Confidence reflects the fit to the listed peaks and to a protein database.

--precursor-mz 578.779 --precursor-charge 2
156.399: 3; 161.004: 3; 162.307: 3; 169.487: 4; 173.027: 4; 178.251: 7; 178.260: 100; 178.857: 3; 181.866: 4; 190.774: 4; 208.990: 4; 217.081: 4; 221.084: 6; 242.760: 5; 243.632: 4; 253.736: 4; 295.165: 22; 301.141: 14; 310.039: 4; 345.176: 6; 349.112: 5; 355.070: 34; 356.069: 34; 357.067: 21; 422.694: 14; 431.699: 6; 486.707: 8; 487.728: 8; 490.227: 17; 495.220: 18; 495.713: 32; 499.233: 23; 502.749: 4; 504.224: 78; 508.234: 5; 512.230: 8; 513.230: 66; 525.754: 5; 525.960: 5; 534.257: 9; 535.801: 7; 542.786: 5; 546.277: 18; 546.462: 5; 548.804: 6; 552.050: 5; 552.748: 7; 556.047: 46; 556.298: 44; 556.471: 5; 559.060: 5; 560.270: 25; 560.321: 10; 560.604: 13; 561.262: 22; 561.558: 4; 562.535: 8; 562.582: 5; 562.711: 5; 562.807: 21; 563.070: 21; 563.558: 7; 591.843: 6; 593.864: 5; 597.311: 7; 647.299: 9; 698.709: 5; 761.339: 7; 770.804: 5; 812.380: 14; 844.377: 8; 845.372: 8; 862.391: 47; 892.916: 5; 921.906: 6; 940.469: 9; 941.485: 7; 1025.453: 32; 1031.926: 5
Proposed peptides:
1. SEKTSNNTYL - high, 99%
Calculated mass: 1155.5408 Da
Explained intensity: 30%
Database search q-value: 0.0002
Species: Homo sapiens
Precursor neutral mass: 1155.543 Da
Order not shown by the fragments: S1-E2, T4-N6
Peak annotations:
  504.22 b9-H2O^2
  513.23 b9^2
  862.39 b8
  1025.45 b9
  295.17 y2
  422.69 b8-H2O^2
  812.38 y7
  940.47 y8
  647.30 b6
  844.38 b8-H2O
  761.34 b7
  345.18 b3
  431.70 b8^2
  217.08 b2

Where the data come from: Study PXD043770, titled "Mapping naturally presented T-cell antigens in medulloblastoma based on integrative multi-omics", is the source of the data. In terms of species, the sample is from Homo sapiens. Sample conditions: material: brain tumor tissue; clinical group: medulloblastoma; extract: HLA class I immunoprecipitation (W6/32). Digestion: none; peptides measured without protease treatment. MS/MS on Orbitrap Fusion Lumos, fragmentation by CID.